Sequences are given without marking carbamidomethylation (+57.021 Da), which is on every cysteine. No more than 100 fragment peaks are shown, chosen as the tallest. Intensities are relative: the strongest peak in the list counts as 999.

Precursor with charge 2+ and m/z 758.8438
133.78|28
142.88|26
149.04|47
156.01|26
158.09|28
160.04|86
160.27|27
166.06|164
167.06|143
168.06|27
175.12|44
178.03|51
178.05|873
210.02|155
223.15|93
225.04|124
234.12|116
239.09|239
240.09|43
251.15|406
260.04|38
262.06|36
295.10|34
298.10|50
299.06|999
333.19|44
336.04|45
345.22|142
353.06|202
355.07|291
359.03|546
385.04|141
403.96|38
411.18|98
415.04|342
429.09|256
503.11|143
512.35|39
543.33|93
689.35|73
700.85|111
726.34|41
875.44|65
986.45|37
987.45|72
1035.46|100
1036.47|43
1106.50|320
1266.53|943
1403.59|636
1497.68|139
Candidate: IHCACWTQDGLR
Confidence: 0.99
Not ruled out: -
PTMs: only the fixed ones; Elemental formula: C63H97N21O19S2; Protein: WD repeat and coiled-coil-containing protein (WDCP, Q9H6R7); Organism: Homo sapiens; Stretches of unproven order: T7-D9, G10-L11
Fragment matches: {"y1-NH3": 158.09, "y1": 175.12, "a2": 223.15, "b2": 251.15, "y3": 345.22, "b3": 411.18, "y6": 689.35, "y7": 875.44, "y8": 1035.46, "y9": 1106.50, "y10": 1266.53, "y11": 1403.59}

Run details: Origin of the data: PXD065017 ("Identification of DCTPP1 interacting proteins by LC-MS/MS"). Sampled organism(s): Homo sapiens. The study identifies proteins interacting with DCTPP1 in a human first-trimester extravillous trophoblast cell line, to explain how DCTPP1 protects against oxidative stress and apoptosis. HA-tagged DCTPP1 was immunoprecipitated with anti-HA beads and compared with control immunoprecipitates, three replicates each, by label-free LC-MS/MS. Recorded for this sample: strain: HTR-8/SVneo; material: cell lysate; treatment: anti-HA immunoprecipitation; extract: anti-HA immunoprecipitate, in-gel tryptic digest. Protein cleavage by trypsin. Spectra from Orbitrap Eclipse. The software merged each recognised isotope cluster into one peak at charge 1.